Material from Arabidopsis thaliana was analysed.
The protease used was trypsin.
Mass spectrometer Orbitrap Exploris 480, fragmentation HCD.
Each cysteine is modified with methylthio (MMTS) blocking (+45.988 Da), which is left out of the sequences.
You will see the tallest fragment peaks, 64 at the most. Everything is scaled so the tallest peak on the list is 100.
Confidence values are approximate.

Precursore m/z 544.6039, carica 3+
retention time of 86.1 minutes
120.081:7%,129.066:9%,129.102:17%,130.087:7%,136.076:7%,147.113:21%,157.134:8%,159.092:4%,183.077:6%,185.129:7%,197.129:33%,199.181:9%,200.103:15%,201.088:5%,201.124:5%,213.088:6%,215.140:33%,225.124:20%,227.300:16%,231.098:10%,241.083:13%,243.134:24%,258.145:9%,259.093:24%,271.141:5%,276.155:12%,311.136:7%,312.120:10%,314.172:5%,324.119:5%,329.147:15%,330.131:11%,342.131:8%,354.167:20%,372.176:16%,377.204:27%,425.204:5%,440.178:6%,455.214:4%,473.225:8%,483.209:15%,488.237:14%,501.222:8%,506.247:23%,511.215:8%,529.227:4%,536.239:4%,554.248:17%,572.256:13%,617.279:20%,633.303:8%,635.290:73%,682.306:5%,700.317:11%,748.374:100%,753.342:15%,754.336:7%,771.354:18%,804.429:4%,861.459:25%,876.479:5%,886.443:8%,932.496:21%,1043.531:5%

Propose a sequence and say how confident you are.
ELEEAQALLEETEK - 99%

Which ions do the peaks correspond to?
y1 147.113, y2 276.155, y3 377.204, y4 506.247, y5 635.290, y6 748.374, y7 861.459, y8 932.496, b2 243.134, b3 372.176, b4 501.222, b5 572.256, b6 700.317, b7 771.354, y1-H2O 129.102, y1-NH3 130.087, y2-H2O 258.145, y4-H2O 488.237, y5-H2O 617.279, y9-NH3 1043.531, b2-H2O 225.124, b3-H2O 354.167, b4-H2O 483.209, b5-H2O 554.248, b6-H2O 682.306, b7-H2O 753.342, a2 215.140, a4 473.225, int. AL-CO 157.134, int. EA-H2O 183.077, int. AL 185.129, int. AQ 200.103, int. EA 201.088, int. ET-H2O 213.088, int. ET 231.098, int. EE-H2O 241.083, int. EE 259.093, int. AQA 271.141, int. EAQ-H2O 311.136, int. EEA-H2O 312.120, int. EAQ 329.147, int. EEA 330.131

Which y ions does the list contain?
y1, y2, y3, y4, y5, y6, y7 and y8.

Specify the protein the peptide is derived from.
Eukaryotic translation initiation factor 3 subunit A (TIF3A1, Q9LD55), residues 628 to 641; number of other genes with the same peptide: 3.

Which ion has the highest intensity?
Peak m/z 748.374 -> y6: the last 6 residues (LEETEK), charge 1+.

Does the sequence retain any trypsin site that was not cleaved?
There are none.